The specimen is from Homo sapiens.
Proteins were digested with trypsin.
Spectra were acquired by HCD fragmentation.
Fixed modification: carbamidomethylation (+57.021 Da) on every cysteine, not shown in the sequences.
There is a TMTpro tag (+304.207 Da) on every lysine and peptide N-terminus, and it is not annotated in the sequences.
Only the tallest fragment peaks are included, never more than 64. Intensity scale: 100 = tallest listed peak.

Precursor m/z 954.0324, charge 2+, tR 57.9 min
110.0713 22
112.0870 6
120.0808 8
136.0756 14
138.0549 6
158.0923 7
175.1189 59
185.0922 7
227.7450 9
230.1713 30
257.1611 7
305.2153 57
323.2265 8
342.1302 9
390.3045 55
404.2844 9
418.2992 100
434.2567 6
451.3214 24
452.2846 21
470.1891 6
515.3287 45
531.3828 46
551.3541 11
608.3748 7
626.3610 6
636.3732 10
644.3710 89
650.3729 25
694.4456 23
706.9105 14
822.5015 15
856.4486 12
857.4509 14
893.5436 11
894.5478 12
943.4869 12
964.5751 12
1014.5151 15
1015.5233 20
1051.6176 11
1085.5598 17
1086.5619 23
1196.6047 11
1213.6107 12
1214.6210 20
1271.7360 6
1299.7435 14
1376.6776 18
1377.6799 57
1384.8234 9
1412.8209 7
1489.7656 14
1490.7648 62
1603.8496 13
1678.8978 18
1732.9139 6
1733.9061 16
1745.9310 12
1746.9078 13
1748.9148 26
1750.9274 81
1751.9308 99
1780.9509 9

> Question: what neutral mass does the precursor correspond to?
M = (m/z − 1.00728) × 2 = 1906.050 Da.

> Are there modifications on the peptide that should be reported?
No, nothing to report.

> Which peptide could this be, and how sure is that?
IIYQAASPDEGALVR (confidence 0.99)

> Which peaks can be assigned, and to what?
y1 (175.1189) | y5 (515.3287) | y6 (644.3710) | y8 (856.4486) | y9 (943.4869) | y10 (1014.5151) | y11 (1085.5598) | y12 (1213.6107) | y13 (1376.6776) | y14 (1489.7656) | b1 (418.2992) | b2 (531.3828) | b3 (694.4456) | b4 (822.5015) | b5 (893.5436) | b6 (964.5751) | b7 (1051.6176) | y1-NH3 (158.0923) | y2-NH3 (257.1611) | y6-H2O (626.3610) | y12-NH3 (1196.6047) | a1 (390.3045) | internal SP (185.0922) | internal PDE (342.1302) | internal PDEGA (470.1891) | immonium R-NH3 (112.0870) | immonium Y (136.0756) | intact tag (305.2153)

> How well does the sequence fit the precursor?
m/z (calc) = 954.0315; error = +0.9 ppm.

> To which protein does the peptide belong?
Phospholipid-transporting ATPase IA (ATP8A1, Q9Y2Q0), residues 499 to 513.

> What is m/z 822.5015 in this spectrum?
The peak at m/z 822.5015 is assigned to b4, which represents the first 4 residues (IIYQ), charge 1+.